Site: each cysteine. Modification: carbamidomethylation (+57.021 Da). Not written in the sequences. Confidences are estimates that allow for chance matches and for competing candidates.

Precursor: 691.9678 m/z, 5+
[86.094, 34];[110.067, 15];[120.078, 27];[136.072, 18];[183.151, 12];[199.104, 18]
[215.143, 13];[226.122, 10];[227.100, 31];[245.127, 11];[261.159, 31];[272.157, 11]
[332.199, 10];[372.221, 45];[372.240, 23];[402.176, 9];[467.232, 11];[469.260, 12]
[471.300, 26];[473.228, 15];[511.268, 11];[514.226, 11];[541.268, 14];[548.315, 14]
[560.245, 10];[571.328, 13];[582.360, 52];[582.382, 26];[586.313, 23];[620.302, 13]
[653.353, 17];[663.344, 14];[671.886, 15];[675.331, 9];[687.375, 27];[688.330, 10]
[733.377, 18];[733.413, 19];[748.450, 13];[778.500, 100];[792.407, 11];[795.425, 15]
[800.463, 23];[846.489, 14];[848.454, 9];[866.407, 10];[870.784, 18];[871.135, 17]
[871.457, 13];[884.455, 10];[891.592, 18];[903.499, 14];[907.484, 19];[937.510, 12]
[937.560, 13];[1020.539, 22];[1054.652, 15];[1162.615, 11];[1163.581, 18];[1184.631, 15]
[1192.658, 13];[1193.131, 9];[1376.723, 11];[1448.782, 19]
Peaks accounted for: 261.159 (y3) | 471.300 (y5) | 687.375 (y7) | 800.463 (y8) | 937.510 (y9) | 469.260 (y9 2+) | 1448.782 (y14) | 795.425 (y22 3+) | 870.784 (y24 3+) | 402.176 (b4) | 586.313 (b6) | 733.377 (b7) | 1376.723 (b25-NH3 2+) | 332.199 (int(LAF)) | 467.232 (int(HLSE)) | 86.094 (imm(L/I)) | 120.078 (imm(F))
First choice: LGACLAFLPEAFDFIARDPAETLHLSEPLGGK (90%)
Mods: only the fixed ones; Elemental formula: C158H243N39O46S; Theoretical neutral mass: 3454.7595 Da; Error: +12.5 ppm; Cleavages seen: 11 of 31; From protein: Deaminated glutathione amidase (NIT1, Q86X76); Order not shown by the fragments: L1-C4, L5-A6, P9-E10, A11-D18, P19-L23, S26-E27, P28-L29, G30-K32

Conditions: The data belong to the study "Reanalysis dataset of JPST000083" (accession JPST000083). Species: Homo sapiens. Sample conditions: strain: 414C2 induced pluripotent stem cell line; material: cells. Proteins were cut into peptides with trypsin. Run on TripleTOF 5600.